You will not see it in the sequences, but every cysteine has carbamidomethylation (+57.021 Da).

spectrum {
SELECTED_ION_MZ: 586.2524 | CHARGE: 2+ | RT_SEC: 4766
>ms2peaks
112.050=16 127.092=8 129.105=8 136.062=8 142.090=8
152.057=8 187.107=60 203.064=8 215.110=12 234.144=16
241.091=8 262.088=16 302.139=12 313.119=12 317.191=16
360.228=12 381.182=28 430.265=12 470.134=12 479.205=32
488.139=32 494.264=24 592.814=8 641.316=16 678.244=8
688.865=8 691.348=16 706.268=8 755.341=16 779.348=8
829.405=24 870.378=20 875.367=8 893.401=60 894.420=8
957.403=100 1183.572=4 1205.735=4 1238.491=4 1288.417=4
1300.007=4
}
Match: DVSDNM(ox)IM(ox)SK
Confidence in the match: 99%
Formula: C45H78N12O20S2
Precursor error: +0.5 ppm
Matched intensity: 60%
Bond coverage: 6 of 9
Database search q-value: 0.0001
Observed mass: 1170.490 Da
Residues whose order the peaks leave open: D1-V2, N5-M6, S9-K10
Peak identities:
234.14 y2
381.18 y3
494.26 y4
755.34 y6
870.38 y7
957.40 y8
479.21 y8²⁺
302.14 b3
678.24 b6
430.27 y4-CH4SO
691.35 y6-CH4SO
893.40 y8-CH4SO
187.11 a2
262.09 internal NM(ox)

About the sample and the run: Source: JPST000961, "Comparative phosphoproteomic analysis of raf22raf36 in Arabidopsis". Sample: Arabidopsis thaliana. Protein digestion was performed with trypsin. MS used: TripleTOF 5600.